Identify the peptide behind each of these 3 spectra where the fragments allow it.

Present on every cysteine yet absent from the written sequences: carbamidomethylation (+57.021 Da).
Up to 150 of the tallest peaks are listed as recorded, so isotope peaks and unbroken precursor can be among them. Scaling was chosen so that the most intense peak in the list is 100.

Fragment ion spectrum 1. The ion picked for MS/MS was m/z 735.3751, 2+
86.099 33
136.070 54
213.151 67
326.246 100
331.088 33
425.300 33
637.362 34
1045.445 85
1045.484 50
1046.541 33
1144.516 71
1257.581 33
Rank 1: LVLVLNCGSSS(+79.97)LK, 0.30 or LVLVLNCGS(+79.97)SSLK, 0.30 or LVLVLNCGSS(+79.97)SLK, 0.30
Same sequence; the site is what is uncertain.
Species: Escherichia coli
Explained peaks, assuming the first: 1045.445 y_9, 1144.516 y_10, 1257.581 y_11, 326.246 b_3, 1046.541 y_10-H3PO4, 86.099 immonium L/I

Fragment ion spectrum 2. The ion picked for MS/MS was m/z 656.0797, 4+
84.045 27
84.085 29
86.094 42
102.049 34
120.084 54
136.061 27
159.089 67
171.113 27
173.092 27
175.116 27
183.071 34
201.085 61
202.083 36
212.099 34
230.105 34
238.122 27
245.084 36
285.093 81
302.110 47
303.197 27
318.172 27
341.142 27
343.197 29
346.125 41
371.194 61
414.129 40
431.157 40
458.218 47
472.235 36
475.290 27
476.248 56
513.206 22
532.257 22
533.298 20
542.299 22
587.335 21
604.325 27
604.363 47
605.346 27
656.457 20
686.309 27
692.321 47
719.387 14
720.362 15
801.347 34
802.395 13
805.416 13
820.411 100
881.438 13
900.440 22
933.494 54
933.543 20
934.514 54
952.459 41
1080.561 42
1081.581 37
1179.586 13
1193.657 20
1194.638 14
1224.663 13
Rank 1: WDEVGVDVVAEATGLFLTDETARK, 0.90
Modifications: none
Species: Escherichia coli
Explained peaks: 475.290 y_4, 604.325 y_5, 820.411 y_7, 933.494 y_8, 1080.561 y_9, 1193.657 y_10, 302.110 b_2, 431.157 b_3, 686.309 b_6, 801.347 b_7, 802.395 y_7-H2O, 159.089 a_1, 343.197 int ATGL, 346.125 int TDE, 84.045 immonium E-H2O, 86.094 immonium L/I

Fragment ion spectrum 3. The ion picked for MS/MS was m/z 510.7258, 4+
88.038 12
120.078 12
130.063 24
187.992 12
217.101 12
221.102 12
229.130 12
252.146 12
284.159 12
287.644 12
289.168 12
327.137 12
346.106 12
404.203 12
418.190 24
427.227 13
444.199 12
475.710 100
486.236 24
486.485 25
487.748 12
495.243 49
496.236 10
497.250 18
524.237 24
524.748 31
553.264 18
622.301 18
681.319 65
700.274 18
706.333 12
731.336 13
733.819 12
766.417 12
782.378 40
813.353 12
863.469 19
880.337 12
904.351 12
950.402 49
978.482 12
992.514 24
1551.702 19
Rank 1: HIAHDFNDPLTWS(+79.97)HNR, 0.90
Modifications: phosphorylation on S13
Species: Escherichia coli
Explained peaks: 880.337 y_6, 733.819 y_11²⁺, 287.644 b_5²⁺, 418.190 b_7²⁺, 950.402 b_8, 475.710 b_8²⁺, 524.237 b_9²⁺, 495.243 y_4-H3PO4, 681.319 y_5-H3PO4, 782.378 y_6-H3PO4, 992.514 y_8-H3PO4, 622.301 b_11-H2O²⁺, 486.236 precursor-H3PO4⁴⁺, 120.078 immonium F, 486.485 precursor-H3PO4⁴⁺+i

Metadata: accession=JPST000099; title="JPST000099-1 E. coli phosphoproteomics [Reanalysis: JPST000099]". Sample source (organism): Escherichia coli. Protease: trypsin. Mass spectrometer: TripleTOF 5600.